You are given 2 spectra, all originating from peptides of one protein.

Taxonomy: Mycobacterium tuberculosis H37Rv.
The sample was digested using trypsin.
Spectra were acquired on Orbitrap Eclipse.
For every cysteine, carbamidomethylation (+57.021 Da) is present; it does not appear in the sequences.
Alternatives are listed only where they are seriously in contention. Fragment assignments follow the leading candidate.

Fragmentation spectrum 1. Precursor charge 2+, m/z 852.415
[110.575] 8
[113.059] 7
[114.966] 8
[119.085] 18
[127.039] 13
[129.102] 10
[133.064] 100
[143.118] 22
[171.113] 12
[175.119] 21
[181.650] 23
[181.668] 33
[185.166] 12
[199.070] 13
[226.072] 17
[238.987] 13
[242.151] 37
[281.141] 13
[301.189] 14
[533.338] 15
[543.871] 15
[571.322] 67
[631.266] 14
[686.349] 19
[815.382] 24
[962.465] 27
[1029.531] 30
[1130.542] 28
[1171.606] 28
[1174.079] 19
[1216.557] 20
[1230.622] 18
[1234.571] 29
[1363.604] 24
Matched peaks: 175.12 = y1 +R | 571.32 = y5 | 686.35 = y6 +D | 962.47 = y8 +FE | 1234.57 = y11 +SNA | 1363.60 = y12 +E | 171.11 = b2 +AV | 242.15 = b3 +A | 1216.56 = y11-H2O | 143.12 = a2
Candidate sequences:
1. AVAVESNAFEDPAEVR [secure]

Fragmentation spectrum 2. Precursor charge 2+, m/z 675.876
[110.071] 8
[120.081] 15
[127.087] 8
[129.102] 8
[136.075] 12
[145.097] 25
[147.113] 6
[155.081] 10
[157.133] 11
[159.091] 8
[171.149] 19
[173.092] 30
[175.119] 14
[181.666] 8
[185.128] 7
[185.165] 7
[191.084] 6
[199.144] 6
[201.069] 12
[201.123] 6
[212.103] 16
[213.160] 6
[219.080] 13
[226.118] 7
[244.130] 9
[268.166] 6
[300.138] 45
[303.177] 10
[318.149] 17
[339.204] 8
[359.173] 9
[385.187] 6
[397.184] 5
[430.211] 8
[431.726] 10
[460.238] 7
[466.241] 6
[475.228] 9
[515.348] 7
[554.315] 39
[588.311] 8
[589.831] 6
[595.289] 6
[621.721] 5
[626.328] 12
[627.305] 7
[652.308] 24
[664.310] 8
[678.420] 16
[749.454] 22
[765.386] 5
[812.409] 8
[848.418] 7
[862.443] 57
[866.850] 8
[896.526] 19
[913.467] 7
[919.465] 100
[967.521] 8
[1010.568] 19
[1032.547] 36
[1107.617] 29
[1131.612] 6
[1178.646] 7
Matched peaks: 147.11 = y1 +K | 515.35 = y5 | 678.42 = y6 +Y | 749.45 = y7 +A | 896.53 = y8 +F | 1010.57 = y9 +N | 1107.62 = y10 +P | 554.32 = y10(2+) | 1178.65 = y11 +A | 589.83 = y11(2+) | 173.09 = b2 +TA | 244.13 = b3 +A | 129.10 = y1-H2O | 201.12 = y2-NH3 | 155.08 = b2-H2O | 226.12 = b3-H2O | 145.10 = a2 | 359.17 = internal-PNF | 430.21 = internal-APNF | 664.31 = internal-PNFAYA | 120.08 = immonium F | 136.08 = immonium Y
Candidate sequences:
1. TAAPNFAYALLAK [secure]

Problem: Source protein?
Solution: Putative ligase Rv1013 (pks16, O05598).

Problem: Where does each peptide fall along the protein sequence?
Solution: TAAPNFAYALLAK (250-262), AVAVESNAFEDPAEVR (482-497).

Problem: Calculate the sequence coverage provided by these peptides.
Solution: The covered part amounts to 29 of 544 residues (5%).